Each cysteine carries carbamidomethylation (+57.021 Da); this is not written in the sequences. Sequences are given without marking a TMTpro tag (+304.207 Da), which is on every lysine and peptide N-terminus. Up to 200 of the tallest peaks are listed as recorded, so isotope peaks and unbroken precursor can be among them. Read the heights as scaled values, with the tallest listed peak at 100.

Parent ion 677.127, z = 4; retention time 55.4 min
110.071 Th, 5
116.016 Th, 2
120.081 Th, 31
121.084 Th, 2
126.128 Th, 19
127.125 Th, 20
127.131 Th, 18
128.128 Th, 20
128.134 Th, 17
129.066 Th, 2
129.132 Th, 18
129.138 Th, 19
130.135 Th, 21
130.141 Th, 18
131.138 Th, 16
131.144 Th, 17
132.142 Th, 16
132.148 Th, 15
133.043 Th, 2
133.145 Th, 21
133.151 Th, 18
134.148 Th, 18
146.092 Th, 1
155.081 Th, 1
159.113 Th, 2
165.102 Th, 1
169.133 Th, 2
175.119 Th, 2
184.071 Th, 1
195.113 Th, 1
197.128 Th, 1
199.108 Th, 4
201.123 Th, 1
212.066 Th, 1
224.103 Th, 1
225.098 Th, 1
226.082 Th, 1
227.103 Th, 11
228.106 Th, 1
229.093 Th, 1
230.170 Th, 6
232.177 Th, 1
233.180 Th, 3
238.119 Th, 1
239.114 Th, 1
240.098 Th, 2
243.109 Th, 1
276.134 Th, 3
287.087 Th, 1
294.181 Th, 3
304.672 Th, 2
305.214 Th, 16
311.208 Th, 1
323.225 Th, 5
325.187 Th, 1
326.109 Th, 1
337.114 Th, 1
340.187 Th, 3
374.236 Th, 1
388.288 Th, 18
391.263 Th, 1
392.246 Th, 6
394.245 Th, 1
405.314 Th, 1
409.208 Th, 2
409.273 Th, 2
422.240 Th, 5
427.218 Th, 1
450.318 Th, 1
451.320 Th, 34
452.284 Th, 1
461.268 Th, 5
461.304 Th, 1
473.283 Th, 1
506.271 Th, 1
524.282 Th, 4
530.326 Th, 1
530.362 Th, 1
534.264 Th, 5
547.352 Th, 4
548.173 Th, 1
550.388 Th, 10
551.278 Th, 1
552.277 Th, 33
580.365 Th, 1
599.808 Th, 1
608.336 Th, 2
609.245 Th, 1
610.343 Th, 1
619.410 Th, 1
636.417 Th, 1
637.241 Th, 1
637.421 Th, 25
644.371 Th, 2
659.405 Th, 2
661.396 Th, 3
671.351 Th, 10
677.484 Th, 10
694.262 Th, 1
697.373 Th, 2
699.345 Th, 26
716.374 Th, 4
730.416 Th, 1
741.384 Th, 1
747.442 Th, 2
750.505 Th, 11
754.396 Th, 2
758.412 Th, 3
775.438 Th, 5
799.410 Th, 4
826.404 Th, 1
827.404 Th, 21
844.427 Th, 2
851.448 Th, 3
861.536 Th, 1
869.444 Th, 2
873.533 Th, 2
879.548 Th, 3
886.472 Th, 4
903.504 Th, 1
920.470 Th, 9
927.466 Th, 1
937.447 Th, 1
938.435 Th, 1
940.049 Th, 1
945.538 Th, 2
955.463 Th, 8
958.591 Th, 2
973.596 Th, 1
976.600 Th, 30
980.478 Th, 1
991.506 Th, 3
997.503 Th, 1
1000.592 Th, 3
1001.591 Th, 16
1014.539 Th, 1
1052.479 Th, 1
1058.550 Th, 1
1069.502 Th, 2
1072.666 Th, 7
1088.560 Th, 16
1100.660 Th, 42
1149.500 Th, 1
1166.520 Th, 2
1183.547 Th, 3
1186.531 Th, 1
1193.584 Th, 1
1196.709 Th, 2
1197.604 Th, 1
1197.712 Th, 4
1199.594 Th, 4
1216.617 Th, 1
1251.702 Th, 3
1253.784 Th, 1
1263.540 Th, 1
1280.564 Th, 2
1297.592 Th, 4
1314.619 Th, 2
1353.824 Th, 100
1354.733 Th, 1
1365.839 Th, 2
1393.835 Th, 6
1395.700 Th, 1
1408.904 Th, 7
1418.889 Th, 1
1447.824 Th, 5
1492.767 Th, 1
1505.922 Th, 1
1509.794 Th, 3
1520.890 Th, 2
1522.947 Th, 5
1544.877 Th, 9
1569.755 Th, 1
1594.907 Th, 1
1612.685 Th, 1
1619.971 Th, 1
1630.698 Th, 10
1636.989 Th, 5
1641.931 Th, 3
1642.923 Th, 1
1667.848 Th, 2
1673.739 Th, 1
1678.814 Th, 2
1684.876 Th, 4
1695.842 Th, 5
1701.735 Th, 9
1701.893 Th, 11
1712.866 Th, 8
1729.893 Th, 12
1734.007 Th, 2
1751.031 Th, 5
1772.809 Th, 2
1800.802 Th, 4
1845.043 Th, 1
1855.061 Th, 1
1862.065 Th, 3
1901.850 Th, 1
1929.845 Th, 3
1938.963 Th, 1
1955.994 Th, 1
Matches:
1) SCFQQNNNKPEISVK [0.99]
PTMs: only the fixed ones; Matched intensity: 61%; Bond coverage: 14 of 14; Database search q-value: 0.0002
Explained peaks: y1 (451.320), y2 (550.388), y3 (637.421), y4 (750.505), y5 (879.548), y6 (976.600), y7 (1408.904), y8 (1522.947), y9 (1636.989), y10 (1751.031), y11(2+) (940.049), b1 (392.246), b2 (552.277), b3 (699.345), b4 (827.404), b5 (955.463), b6 (1069.502), b7 (1183.547), b8 (1297.592), b9 (1729.893), b11 (1955.994), y3-H2O (619.410), y5-H2O (861.536), y6-H2O (958.591), y8-NH3 (1505.922), y9-NH3 (1619.971), y10-NH3 (1734.007), y11-NH3 (1862.065), b2-H2O (534.264), b5-H2O (937.447), b5-NH3 (938.435), b6-NH3 (1052.479), b7-NH3 (1166.520), b8-NH3 (1280.564), b9-NH3 (1712.866), b11-NH3 (1938.963), a2 (524.282), a3 (671.351), a4 (799.410), a5 (927.466), a9 (1701.893), internal PE-CO (199.108), internal IS (201.123), internal PE (227.103), internal NN (229.093), internal QN (243.109), internal FQ (276.134), internal PEI (340.187), internal PEIS (427.218), internal KP (530.362), internal NK (547.352), internal KPE (659.405), internal NNK (661.396), internal NNNK (775.438), imm(F) (120.081), imm(C(cam)) (133.043), cleaved tag (305.214), reporter ion (126.128), reporter ion (127.125), reporter ion (127.131), reporter ion (128.128), reporter ion (128.134), reporter ion (129.132), reporter ion (129.138), reporter ion (130.135), reporter ion (130.141), reporter ion (131.138), reporter ion (131.144), reporter ion (132.142), reporter ion (132.148), reporter ion (133.145), reporter ion (133.151), reporter ion (134.148), imm(F)+i (121.084), internal PE+i (228.106)

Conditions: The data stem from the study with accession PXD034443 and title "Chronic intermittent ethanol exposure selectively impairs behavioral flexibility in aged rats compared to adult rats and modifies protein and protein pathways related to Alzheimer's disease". Sample organism: Rattus norvegicus. The sample: material: hippocampus; time: young adult (8 weeks old at start); tmt mix: ethanol gavage and water gavage rats; fraction: 10. The sample was digested using trypsin. MS/MS acquired on Q Exactive HF.